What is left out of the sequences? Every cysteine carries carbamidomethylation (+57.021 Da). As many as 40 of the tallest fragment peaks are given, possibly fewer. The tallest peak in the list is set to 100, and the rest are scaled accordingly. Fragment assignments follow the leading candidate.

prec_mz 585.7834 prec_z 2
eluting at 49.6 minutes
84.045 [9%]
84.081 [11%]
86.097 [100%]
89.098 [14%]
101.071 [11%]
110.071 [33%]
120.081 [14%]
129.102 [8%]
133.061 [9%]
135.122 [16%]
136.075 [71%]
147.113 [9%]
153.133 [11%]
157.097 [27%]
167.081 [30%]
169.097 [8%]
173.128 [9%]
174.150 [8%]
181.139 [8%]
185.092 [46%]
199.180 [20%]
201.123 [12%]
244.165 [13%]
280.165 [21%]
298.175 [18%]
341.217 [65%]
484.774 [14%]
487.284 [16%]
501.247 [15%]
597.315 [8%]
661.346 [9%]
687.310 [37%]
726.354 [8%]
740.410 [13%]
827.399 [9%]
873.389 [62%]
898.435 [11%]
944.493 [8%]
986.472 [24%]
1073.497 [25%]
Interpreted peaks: imm(L/I) at 86.097, y3 at 341.217, y7 at 873.389, b2 at 185.092, y6 at 687.310, b2-H2O at 167.081, a2 at 157.097, y9 at 1073.497, y8 at 986.472, b3-H2O at 280.165, b3 at 298.175, y4 at 501.247, y2 at 244.165, internal SI at 201.123, imm(K-NH3) at 84.081, internal SI-CO at 173.128, imm(E-H2O) at 84.045, y1 at 147.113, y1-H2O at 129.102
First choice: PSIWGECPPK
Probability: 0.99
PTMs: only the fixed ones
Formula: C53H79N13O15S
Theoretical neutral mass: 1169.5539 Da
Matched intensity: 63%
Backbone bonds with an ion: 8 of 9

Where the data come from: Sample origin: Homo sapiens. Experimental condition: strain: HCA2-hTert; material: primary fibroblasts; genotype: ATG7 knockout; treatment: heavy SILAC labeling (13C6 Arg, 13C6 Lys); time: 6 days of labeling; medium: SILAC MEM with 15% dialyzed FBS; setting: confluent quiescent culture. The peptides come from proteins digested with trypsin. The spectra were recorded with HCD fragmentation.